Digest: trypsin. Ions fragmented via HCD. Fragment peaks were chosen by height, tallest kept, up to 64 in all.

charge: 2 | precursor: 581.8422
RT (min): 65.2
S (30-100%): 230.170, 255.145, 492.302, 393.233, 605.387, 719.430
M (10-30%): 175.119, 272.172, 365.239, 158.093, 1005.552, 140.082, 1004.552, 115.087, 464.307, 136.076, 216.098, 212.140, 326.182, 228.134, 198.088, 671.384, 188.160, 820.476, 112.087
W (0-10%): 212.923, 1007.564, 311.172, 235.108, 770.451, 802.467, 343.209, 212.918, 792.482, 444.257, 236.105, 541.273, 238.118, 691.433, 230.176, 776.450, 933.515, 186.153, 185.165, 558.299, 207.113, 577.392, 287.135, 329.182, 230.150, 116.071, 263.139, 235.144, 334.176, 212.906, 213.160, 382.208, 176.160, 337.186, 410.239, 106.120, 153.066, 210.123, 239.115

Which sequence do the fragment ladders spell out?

Precursor (2+) at m/z 581.8422: neutral mass 1161.670 Da.

y ions in order from the C-terminus, measured from water plus a proton (19.018):
y1 175.119: +156.101 = R
y2 272.172: +97.053 = P
y3 343.209: +71.037 = A
y4 444.257: +101.048 = T
y5 558.299: +114.042 = N
y6 671.384: +113.085 = L/I
y7 770.451: +99.067 = V
Going from the last y ion to the whole peptide (MH+): 392.23 = Y with the terminal +229.16

b ladder, read from the N-terminal end, beginning with a proton (1.007):
b1 393.233: +392.226 = Y with the terminal +229.16
b2 492.302: +99.069 = V
b3 605.387: +113.085 = L/I
b4 719.430: +114.043 = N
b5 820.476: +101.046 = T
Step from the last b ion to MH+ less water: 324.19 = a gap, not read here

matched_peptide = [TMT6plex]-YVLNTAPR; calculated_mass = 1161.671 Da. The masses do not tell L from I, so that choice is not read from the ladders.

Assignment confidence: 99%
Labelled peaks: 230.170: tag ion; 255.145: y(2)-NH3; 492.302: b(2); 393.233: b(1); 605.387: b(3); 719.430: b(4); 175.119: y(1); 272.172: y(2); 365.239: a(1); 158.093: y(1)-NH3; 464.307: a(2); 136.076: imm. Y; 216.098: internal NT; 326.182: y(3)-NH3; 228.134: internal LN; 198.088: internal NT-H2O; 671.384: y(6); 820.476: b(5); 112.087: imm. R-NH3; 311.172: internal LNT-H2O; 770.451: y(7); 802.467: b(5)-H2O; 343.209: y(3); 792.482: a(5); 444.257: y(4); 541.273: y(5)-NH3; 691.433: a(4); 185.165: internal VL-CO; 558.299: y(5); 577.392: a(3); 287.135: internal NTA; 329.182: internal LNT; 213.160: internal VL